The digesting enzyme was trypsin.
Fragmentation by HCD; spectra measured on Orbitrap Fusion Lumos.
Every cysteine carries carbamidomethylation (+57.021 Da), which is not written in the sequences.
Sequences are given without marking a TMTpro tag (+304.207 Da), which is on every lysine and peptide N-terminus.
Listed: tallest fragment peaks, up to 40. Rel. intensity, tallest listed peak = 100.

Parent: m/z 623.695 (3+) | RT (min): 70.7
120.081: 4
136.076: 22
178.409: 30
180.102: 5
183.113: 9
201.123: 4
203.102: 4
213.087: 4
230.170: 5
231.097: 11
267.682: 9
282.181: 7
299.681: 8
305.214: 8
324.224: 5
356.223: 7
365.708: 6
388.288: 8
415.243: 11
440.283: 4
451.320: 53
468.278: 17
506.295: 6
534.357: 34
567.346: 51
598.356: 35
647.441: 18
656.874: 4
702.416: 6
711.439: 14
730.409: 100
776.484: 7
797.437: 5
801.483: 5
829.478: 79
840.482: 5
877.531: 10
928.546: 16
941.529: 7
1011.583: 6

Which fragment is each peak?
451.320 -> y1 +K, 598.356 -> y2 +M(ox), 299.681 -> y2++, 711.439 -> y3 +L, 356.223 -> y3++, 840.482 -> y4 +E, 941.529 -> y5 +T, 468.278 -> b1 +Y, 567.346 -> b2 +V, 730.409 -> b3 +Y, 829.478 -> b4 +V, 928.546 -> b5 +V, 534.357 -> y2-CH4SO, 267.682 -> y2-CH4SO++, 647.441 -> y3-CH4SO, 324.224 -> y3-CH4SO++, 776.484 -> y4-CH4SO, 877.531 -> y5-CH4SO, 1011.583 -> b6-H2O, 440.283 -> a1, 702.416 -> a3, 801.483 -> a4, 183.113 -> int VT-H2O, 201.123 -> int VT, 203.102 -> int TE-CO, 213.087 -> int TE-H2O, 231.097 -> int TE, 136.076 -> Y immonium, 305.214 -> whole tag

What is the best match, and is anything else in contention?
1. YVYVVTELM(ox)K 99%

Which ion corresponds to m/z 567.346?
Ion b2 is the peak at m/z 567.346: the first 2 residues (YV), charge 1+.

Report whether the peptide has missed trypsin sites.
No site was missed.